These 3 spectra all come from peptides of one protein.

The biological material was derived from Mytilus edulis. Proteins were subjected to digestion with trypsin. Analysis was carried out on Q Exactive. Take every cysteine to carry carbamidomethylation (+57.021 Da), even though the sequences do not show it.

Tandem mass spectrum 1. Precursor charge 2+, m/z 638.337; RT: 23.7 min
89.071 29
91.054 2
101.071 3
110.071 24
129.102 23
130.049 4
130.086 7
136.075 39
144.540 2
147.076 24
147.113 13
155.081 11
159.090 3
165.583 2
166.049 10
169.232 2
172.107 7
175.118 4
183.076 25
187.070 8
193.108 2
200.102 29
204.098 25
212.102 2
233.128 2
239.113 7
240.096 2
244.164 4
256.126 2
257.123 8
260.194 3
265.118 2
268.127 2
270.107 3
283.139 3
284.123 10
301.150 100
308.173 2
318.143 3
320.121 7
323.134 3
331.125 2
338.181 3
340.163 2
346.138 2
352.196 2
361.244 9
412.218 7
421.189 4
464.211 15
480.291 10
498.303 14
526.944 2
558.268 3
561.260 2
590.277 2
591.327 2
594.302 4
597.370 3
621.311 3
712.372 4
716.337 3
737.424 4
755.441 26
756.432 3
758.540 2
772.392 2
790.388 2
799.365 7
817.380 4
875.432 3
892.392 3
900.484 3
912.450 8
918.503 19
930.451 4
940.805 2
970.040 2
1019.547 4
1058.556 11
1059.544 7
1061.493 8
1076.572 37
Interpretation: AQGTYGTVHTIK
Est. probability: 0.99
Matched peaks:
- 101.07: imm. Q
- 110.07: imm. H
- 129.10: y1-H2O
- 130.09: y1-NH3
- 136.08: imm. Y
- 147.11: y1
- 172.11: a2
- 183.08: b2-NH3
- 200.10: b2
- 239.11: b3-H2O
- 240.10: b3-NH3
- 257.12: b3
- 260.19: y2
- 265.12: int TY
- 338.18: int TVH
- 340.16: b4-H2O
- 352.20: int HTI
- 361.24: y3
- 480.29: y4-H2O
- 498.30: y4
- 594.30: y11-NH3²⁺
- 597.37: y5
- 737.42: y7-H2O
- 755.44: y7
- 900.48: y8-H2O
- 918.50: y8
- 1019.55: y9
- 1058.56: y10-H2O
- 1059.54: y10-NH3
- 1076.57: y10

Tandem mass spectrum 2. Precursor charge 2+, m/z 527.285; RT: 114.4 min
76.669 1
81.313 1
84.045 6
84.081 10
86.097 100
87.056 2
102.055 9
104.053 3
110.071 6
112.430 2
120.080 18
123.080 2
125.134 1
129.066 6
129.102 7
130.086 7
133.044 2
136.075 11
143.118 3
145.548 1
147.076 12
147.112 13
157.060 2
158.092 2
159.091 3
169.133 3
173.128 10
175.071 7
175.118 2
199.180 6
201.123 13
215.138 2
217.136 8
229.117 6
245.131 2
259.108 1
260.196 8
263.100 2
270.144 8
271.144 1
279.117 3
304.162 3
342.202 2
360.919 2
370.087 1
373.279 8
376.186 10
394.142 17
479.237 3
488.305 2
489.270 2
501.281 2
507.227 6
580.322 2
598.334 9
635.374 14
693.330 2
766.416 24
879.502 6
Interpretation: SSIMFDLLK
Est. probability: 0.99
Matched peaks:
- 84.08: imm. K-NH3
- 86.10: imm. L/I
- 104.05: imm. M
- 120.08: imm. F
- 129.10: y1-H2O
- 130.09: y1-NH3
- 147.08: a2
- 147.11: y1
- 157.06: b2-H2O
- 173.13: int SI-CO
- 175.07: b2
- 201.12: int SI
- 217.14: int IM-CO
- 229.12: int DL
- 245.13: int IM
- 260.20: y2
- 263.10: int FD
- 270.14: b3-H2O
- 279.12: int MF
- 342.20: int DLL
- 373.28: y3
- 376.19: int FDL
- 394.14: int MFD
- 488.31: y4
- 489.27: int FDLL
- 507.23: int IMFD
- 635.37: y5
- 766.42: y6
- 879.50: y7

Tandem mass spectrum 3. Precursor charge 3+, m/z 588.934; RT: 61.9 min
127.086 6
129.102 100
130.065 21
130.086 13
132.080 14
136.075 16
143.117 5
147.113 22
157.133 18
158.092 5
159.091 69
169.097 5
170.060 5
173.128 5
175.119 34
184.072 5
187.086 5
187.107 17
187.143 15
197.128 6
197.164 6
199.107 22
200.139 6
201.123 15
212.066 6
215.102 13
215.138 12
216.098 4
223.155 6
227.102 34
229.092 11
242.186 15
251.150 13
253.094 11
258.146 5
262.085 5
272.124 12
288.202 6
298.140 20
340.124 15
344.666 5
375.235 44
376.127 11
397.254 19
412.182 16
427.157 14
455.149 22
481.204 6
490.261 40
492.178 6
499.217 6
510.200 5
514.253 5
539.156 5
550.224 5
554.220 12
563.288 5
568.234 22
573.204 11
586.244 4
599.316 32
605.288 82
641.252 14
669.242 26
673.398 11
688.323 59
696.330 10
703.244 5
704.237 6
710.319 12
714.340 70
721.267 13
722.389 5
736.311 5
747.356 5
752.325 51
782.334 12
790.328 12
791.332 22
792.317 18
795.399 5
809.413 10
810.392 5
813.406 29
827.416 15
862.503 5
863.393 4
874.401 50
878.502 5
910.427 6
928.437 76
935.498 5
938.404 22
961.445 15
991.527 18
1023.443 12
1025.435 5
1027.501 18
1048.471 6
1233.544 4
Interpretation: NNM(ox)GGTFVDVDSDHIK
Est. probability: 0.99
Matched peaks:
- 129.10: y1-H2O
- 130.09: y1-NH3
- 147.11: y1
- 212.07: b2-NH3
- 216.10: int GGT
- 229.09: b2
- 242.19: y2-H2O
- 262.09: int M(ox)GG
- 340.12: int SDH
- 376.13: b3
- 397.25: y3
- 455.15: int DSDH
- 514.25: y9²⁺
- 573.20: b6-H2O
- 599.32: y5
- 696.33: y6-H2O
- 714.34: y6
- 721.27: b7-NH3
- 795.40: y7-H2O
- 813.41: y7
- 910.43: y8-H2O
- 928.44: y8
- 1027.50: y9

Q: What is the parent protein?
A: Methyltransferase FkbM domain-containing protein (MEDL_57138, A0A8S3URS7).

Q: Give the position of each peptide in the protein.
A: SSIMFDLLK (122-130), NNMGGTFVDVDSDHIK (205-220), AQGTYGTVHTIK (227-238).

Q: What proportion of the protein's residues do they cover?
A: The peptides cover 37 of the 338 residues, i.e. 11%.